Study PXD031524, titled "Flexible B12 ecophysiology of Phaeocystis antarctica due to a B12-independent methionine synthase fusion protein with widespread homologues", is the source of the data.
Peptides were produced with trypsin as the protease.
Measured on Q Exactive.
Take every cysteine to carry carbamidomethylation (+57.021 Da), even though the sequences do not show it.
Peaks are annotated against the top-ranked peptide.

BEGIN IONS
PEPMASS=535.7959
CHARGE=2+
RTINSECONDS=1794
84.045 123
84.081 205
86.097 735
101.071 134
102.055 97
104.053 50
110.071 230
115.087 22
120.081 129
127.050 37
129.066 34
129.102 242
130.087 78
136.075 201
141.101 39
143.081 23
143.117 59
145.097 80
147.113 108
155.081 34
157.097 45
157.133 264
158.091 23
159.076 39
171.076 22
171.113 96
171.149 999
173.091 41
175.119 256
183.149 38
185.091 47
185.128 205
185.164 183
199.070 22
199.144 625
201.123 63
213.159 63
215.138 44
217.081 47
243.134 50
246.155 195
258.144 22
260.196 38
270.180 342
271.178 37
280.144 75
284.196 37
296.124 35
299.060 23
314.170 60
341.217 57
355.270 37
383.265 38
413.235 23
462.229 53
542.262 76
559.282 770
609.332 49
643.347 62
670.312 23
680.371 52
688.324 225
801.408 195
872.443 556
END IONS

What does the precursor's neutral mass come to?
The m/z less the proton mass (1.00728), all multiplied by 2, is 1069.577 Da.

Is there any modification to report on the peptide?
No modifications to list.

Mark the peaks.
175.119 y1 +R
246.155 y2 +A
462.229 y4 +SE
559.282 y5 +P
280.144 y5²⁺
688.324 y6 +E
801.408 y7 +L
872.443 y8 +A
199.144 b2 +VV
270.180 b3 +A
383.265 b4 +L
158.091 y1-NH3
670.312 y6-H2O
171.149 a2
355.270 a4
143.117 int. VA-CO
157.097 int. PS-CO
157.133 int. AL-CO
171.113 int. VA
185.091 int. PS
185.128 int. AL
199.070 int. SE-H2O
215.138 int. LE-CO
217.081 int. SE
243.134 int. LE
284.196 int. VAL
314.170 int. ALE
413.235 int. VALE
84.045 Imm-E-H2O
86.097 Imm-L/I
102.055 Imm-E

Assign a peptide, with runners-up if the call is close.
VVALEPSEAR 0.99

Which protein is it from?
Tryptophan synthase beta chain-like PALP domain-containing protein (PANT1444_LOCUS11588, A0A7S0EPT2), residues 255 to 264.